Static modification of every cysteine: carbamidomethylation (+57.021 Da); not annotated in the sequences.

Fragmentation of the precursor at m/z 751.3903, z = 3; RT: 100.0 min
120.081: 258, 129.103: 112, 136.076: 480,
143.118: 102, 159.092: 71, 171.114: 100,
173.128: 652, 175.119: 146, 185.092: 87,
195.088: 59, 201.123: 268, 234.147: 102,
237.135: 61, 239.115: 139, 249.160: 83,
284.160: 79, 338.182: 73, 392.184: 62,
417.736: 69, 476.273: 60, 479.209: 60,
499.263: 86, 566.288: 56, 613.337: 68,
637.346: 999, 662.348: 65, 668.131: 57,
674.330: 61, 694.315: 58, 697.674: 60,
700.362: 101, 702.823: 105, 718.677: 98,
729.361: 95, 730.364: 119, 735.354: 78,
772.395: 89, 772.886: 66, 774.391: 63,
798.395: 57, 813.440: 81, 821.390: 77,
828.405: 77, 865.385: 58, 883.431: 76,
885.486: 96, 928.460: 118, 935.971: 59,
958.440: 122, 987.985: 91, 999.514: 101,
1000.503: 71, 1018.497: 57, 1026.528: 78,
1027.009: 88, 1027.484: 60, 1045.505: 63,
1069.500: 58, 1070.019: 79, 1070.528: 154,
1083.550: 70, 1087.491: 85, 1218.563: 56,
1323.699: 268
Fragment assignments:
129.103 y1-H2O
136.076 Imm-Y
173.128 a2
201.123 b2
234.147 y2
338.182 internal-VHT
392.184 internal-LYD
476.273 y4
479.209 b4
613.337 y5
662.348 y13²⁺
700.362 y6
772.395 y15-H2O²⁺
772.886 y15-NH3²⁺
813.440 y7
928.460 y8
935.971 y18-H2O²⁺
999.514 y9
1026.528 b9
1070.528 y10
1083.550 b10
1323.699 y13
Match: SLYDIVHTPGVAADLSHIESK, firm, 99%
Error: +0.3 ppm; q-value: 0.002; Measured neutral mass: 2251.149 Da; Order taken from the database: S1-L2, Y3-D4, I5-T8, I18-E19, S20-K21

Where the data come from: Enzyme used for proteolysis: trypsin. Acquisition was done on Q Exactive HF.